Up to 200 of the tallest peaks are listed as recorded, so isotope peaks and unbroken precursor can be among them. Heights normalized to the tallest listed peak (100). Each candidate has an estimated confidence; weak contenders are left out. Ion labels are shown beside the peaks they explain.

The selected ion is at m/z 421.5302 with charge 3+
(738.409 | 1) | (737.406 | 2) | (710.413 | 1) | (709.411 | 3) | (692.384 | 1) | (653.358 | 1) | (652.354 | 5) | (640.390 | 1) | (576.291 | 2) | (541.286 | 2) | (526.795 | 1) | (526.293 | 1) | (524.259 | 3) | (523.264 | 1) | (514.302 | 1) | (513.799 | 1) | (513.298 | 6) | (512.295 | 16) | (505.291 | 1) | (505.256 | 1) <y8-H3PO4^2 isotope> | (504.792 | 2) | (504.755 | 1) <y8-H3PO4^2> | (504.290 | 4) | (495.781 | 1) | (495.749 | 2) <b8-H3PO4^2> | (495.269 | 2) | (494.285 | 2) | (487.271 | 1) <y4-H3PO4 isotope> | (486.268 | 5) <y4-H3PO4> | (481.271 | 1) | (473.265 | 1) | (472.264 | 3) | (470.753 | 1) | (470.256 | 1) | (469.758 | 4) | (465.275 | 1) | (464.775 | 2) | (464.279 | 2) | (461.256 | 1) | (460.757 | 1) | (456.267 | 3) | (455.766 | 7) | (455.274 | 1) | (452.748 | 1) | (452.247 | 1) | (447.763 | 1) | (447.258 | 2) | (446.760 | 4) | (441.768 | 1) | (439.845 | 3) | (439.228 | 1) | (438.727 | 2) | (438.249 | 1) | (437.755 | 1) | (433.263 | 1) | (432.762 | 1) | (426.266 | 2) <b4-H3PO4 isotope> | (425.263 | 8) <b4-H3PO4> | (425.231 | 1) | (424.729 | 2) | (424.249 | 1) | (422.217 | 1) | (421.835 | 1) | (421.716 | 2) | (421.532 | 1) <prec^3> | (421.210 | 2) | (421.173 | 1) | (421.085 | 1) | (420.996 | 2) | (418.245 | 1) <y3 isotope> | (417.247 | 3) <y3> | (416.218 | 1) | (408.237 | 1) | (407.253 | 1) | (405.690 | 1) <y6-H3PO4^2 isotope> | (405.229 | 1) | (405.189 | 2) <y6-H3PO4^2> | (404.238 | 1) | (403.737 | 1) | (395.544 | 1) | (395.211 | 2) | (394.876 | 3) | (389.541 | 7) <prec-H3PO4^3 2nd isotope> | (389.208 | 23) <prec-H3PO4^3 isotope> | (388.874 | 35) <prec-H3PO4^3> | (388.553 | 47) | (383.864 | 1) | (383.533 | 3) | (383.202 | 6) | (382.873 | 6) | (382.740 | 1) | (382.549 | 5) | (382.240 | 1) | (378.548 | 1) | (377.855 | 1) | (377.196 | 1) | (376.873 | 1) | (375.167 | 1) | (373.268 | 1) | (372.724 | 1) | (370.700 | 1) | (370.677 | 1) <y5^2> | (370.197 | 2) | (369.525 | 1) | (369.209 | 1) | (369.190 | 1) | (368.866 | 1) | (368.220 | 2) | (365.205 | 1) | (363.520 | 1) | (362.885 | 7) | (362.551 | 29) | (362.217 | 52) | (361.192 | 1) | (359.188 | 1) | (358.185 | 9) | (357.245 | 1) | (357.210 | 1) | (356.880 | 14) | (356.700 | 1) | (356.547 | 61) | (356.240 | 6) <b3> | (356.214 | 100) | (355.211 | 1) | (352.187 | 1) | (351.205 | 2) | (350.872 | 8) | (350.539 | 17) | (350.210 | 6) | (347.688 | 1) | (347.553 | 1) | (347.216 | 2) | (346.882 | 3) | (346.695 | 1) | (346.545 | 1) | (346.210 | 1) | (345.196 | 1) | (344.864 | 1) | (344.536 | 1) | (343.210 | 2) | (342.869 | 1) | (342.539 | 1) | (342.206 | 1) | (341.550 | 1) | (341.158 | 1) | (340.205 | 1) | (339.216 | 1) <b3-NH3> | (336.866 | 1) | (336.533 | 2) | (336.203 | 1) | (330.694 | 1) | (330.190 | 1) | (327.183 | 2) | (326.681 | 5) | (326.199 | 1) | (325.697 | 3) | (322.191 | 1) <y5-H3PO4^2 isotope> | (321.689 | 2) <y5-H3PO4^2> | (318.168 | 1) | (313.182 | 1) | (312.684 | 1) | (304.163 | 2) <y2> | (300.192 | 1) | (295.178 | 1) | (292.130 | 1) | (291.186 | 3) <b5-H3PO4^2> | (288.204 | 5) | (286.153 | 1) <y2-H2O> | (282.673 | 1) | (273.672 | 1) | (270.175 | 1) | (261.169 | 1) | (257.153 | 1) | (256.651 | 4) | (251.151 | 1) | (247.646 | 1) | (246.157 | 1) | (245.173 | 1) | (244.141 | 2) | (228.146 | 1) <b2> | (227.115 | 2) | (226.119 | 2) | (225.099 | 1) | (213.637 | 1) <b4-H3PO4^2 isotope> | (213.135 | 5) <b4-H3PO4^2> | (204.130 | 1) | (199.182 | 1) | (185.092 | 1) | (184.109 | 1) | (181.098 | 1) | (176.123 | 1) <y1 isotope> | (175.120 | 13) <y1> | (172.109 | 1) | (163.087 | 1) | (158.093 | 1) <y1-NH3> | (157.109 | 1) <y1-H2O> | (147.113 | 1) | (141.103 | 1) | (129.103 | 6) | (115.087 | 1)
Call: RAKS(+79.97)RS(+79.97)LER [confident]
PTMs: phosphorylation on S4 and phosphorylation on S6 | Calculated monoisotopic mass: 1261.5694 Da | Matched intensity: 18% | Bond coverage: 6 of 8 | Observed mass: 1261.569 Da | Stretches of unproven order: R1-A2, R5-S6

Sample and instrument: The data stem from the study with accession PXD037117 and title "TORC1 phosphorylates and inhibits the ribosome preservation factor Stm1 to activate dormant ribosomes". The study covers Saccharomyces cerevisiae and Homo sapiens. Sample conditions: extract: phosphopeptides (Fe(III)-IMAC enrichment). Data were collected on Orbitrap Fusion Lumos.